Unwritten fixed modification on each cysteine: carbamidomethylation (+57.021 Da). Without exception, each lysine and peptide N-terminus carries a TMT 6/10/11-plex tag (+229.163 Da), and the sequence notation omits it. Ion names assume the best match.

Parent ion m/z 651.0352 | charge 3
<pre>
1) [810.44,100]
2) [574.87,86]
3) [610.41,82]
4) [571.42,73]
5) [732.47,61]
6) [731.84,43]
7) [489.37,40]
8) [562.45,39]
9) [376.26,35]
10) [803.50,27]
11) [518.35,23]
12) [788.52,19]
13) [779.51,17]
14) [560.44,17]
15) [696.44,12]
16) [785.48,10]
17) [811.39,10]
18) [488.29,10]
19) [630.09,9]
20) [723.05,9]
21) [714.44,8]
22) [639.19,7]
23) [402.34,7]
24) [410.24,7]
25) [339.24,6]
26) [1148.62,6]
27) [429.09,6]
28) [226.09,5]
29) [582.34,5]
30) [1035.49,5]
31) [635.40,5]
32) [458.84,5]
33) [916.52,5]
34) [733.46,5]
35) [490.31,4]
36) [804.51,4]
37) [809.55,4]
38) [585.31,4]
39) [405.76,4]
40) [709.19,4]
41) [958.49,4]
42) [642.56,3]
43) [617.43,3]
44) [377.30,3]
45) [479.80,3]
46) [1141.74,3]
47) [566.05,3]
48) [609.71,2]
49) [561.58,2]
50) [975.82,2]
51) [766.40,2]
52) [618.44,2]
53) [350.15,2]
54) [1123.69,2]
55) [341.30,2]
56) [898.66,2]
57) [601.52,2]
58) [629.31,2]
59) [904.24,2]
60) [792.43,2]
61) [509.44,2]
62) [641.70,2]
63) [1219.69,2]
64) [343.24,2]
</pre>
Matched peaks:
* 376.26 = y1 +K
* 489.37 = y2 +L
* 560.44 = y3 +A
* 617.43 = y4 +G
* 732.47 = y5 +N(deam)
* 803.50 = y6 +A
* 402.34 = y6^2
* 916.52 = y7 +L
* 458.84 = y7^2
* 1141.74 = y9 +PQ
* 571.42 = y9^2
* 635.40 = y10^2 +Q
* 488.29 = b2 +EE
* 585.31 = b3 +P
* 810.44 = b5 +PQ
* 1035.49 = b7 +PQ
* 518.35 = b7^2
* 1148.62 = b8 +L
* 574.87 = b8^2
* 1219.69 = b9 +A
* 610.41 = b9^2
* 696.44 = b11^2 +N(deam)G
* 731.84 = b12^2 +A
* 714.44 = y5-H2O
* 785.48 = y6-H2O
* 601.52 = b9-H2O^2
* 723.05 = b12-H2O^2
* 779.51 = b13-H2O^2
* 377.30 = y1 M+1
* 490.31 = y2 M+1
* 561.58 = y3 M+1
* 733.46 = y5 M+1
* 804.51 = y6 M+1
* 811.39 = b5 M+1
Potential peptides:
1. EEPPQPQLAN(deam)GALK: very likely, 95%
Chemical formula: C81[13C]8H145N19[15N]2O27
Theoretical neutral mass: 1950.0828 Da
Mass error: +0.5 ppm
Explained intensity: 82%
Backbone bonds with an ion: 11 of 13
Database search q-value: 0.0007
Protein: GEL complex subunit OPTI (RAB5IF, Q9BUV8)
Protein's organism: Homo sapiens
Precursor neutral mass: 1950.084 Da
Order not shown by the fragments: E1-E2, P6-Q7

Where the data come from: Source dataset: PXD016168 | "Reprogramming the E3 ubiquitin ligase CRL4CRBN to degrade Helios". Material from Homo sapiens was analysed. Sample details: run type: fraction series; strain: Jurkat; material: cells; health: T-cell acute lymphoblastic leukemia cell line; time: 4 hours; tmt channels: vehicle (DMSO) x3, ALV1 1 µM, ALV2 1 µM; fraction: 9. Proteolysis was carried out with trypsin. The measurements used Orbitrap Fusion Lumos as the mass spectrometer and CID for fragmentation. Expect fragment mass errors of up to 0.5 m/z.